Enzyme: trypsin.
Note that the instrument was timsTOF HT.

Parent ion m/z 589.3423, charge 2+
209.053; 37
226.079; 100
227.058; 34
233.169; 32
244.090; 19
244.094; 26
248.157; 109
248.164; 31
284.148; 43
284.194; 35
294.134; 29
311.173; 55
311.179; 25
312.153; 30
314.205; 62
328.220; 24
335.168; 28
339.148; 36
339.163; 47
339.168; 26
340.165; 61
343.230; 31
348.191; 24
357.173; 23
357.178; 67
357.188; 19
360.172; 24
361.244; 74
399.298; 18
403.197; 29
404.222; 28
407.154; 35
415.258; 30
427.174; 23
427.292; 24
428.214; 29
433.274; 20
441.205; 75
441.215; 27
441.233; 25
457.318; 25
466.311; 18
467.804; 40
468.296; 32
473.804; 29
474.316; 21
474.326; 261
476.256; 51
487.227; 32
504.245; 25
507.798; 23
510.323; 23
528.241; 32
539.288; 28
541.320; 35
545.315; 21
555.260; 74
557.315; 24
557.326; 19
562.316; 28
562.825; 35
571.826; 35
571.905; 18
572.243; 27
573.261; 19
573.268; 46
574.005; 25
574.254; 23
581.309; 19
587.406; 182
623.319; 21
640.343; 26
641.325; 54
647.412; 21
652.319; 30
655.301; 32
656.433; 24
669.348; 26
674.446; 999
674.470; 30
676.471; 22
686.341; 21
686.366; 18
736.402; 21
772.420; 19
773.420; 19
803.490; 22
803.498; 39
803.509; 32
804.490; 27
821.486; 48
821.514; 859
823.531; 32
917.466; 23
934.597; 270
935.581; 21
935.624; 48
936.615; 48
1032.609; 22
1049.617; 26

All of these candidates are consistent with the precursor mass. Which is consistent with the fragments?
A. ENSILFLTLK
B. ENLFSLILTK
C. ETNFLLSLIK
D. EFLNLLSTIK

Option B. In terms of matched b and y ions, the counts are 5 for A, 11 for B, 0 for C and 3 for D.

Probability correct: 0.99
What each peak is: y6 (674.45); y7 (821.51); y8 (934.60); y4 (474.33); y5 (587.41); y2 (248.16); b2-H2O (226.08); y3 (361.24); b3 (357.18); int. SLI (314.21); b5-H2O (573.27); y8++ (467.80); y7-H2O (803.50); b4-NH3 (487.23); y3-H2O (343.23); y7-NH3 (804.49); b2 (244.09); b3-H2O (339.17); b4 (504.25); int. LFS (348.19); int. SLIL (427.29); y6-H2O (656.43); int. ILT (328.22); b5-NH3 (574.25); b6-H2O (686.34)